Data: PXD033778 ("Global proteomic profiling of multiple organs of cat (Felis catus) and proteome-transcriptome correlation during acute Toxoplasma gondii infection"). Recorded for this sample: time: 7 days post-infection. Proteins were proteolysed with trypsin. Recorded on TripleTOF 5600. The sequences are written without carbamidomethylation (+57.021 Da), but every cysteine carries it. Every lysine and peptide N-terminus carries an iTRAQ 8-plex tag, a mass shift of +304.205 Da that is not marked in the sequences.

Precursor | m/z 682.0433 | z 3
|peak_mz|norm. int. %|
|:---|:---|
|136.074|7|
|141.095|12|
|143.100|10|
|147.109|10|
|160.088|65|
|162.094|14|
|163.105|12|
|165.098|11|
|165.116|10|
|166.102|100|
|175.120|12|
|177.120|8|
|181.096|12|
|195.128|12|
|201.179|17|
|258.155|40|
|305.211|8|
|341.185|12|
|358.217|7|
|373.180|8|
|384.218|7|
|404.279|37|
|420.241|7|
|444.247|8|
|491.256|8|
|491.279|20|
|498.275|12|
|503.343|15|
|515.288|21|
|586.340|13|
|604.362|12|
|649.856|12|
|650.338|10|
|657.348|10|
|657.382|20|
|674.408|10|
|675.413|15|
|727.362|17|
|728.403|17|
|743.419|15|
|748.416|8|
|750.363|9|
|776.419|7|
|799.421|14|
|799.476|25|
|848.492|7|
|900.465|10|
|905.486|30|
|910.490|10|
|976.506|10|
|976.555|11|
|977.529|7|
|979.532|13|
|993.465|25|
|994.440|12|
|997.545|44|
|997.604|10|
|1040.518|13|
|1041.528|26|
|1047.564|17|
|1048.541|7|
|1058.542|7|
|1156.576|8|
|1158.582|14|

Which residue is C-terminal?
R, arginine.

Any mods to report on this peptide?
No, none to report.

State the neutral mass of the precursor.
From (m/z − 1.00728) × 3 we get 2043.108 Da.

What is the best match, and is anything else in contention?
VVGGGSSGAAPTAAAAPSGVR (0.99)

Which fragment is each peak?
997.545 (y11), 258.155 (y5++), 404.279 (b1), 905.486 (b8), 515.288 (y5), 728.403 (y8), 1047.564 (b10), 503.343 (b2), 979.532 (y11-H2O), 586.340 (y6), 175.120 (y1), 498.275 (y5-NH3), 976.555 (b9), 674.408 (b5), 305.211 (tag ion), 848.492 (b7)

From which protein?
Vasohibin 1 (VASH1, A0ABI7XUD2), residues 49 to 69.

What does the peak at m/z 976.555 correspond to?
It is b9 at m/z 976.555: the first 9 residues (VVGGGSSGA), charge 1+.

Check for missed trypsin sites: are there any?
None were missed.